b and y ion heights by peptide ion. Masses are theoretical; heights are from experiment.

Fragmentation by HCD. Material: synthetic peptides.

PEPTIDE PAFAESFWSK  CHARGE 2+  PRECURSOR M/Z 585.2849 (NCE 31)
147.113	20	y1
169.097	100	b2
234.145	23	y2
316.166	28	b3
387.203	10	b4
420.224	21	y3
516.245	6	b5
603.277	6	b6
654.325	24	y5
750.346	3	b7
783.367	25	y6
854.404	37	y7
1001.473	74	y8
1072.510	39	y9

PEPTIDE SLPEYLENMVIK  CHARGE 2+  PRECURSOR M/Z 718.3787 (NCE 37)
147.113	54	y1
201.123	28	b2
260.197	52	y2
298.176	8	b3
359.265	25	y3
427.219	2	b4
490.306	21	y4
505.273	2	y8²⁺
604.349	37	y5
618.321	20	y10²⁺
733.391	51	y6
846.475	58	y7
1009.539	100	y8
1138.581	51	y9
1235.634	21	y10

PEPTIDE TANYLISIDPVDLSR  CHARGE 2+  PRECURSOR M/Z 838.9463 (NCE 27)
173.092	3	b2
175.119	2	y1
262.151	3	y2
287.135	17	b3
375.235	6	y3
450.198	21	b4
490.262	3	y4
557.809	1	y10²⁺
563.282	25	b5
676.366	11	b6
686.383	48	y6
763.398	3	b7
801.410	39	y7
876.483	1	b8
914.494	19	y8
991.509	1	b9
1001.526	100	y9
1114.610	67	y10
1187.631	1	b11
1227.694	26	y11
1390.758	6	y12
1504.801	1	y13

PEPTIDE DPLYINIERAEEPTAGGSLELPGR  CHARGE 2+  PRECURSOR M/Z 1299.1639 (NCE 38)
175.119	13	y1
213.087	7	b2
232.140	2	y2
326.171	23	b3
329.193	24	y3
442.277	27	y4
489.234	12	b4
571.320	2	y5
602.318	5	b5
684.404	1	y6
716.361	3	b6
771.436	1	y7
820.424	14	y16²⁺
828.457	2	y8
829.445	2	b7
884.945	2	y17²⁺
885.479	5	y9
941.487	4	y18²⁺
956.516	4	y10
998.508	2	y19²⁺
1055.050	3	y20²⁺
1057.564	1	y11
1114.589	2	b9
1136.582	2	y21²⁺
1154.616	23	y12
1193.124	2	y22²⁺
1241.651	100	y23²⁺
1283.659	6	y13
1314.669	2	b11
1412.702	2	y14
1443.711	2	b12
1483.739	2	y15

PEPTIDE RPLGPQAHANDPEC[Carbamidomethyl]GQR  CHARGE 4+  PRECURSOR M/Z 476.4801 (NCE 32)
175.119	5	y1
254.161	3	b2
260.618	5	y4²⁺
303.178	2	y2
360.199	22	y3
360.711	1	b7²⁺
367.245	2	b3
373.666	2	y6²⁺
386.532	1	b11³⁺
424.267	5	b4
429.241	10	b8²⁺
464.759	9	b9²⁺
520.230	52	y4
521.319	1	b5
521.781	11	b10²⁺
579.294	100	b11²⁺
627.821	12	b12²⁺
649.272	5	y5
649.378	2	b6
720.415	8	b7
746.325	1	y6
857.474	3	b8
928.511	1	b9
1157.581	1	b11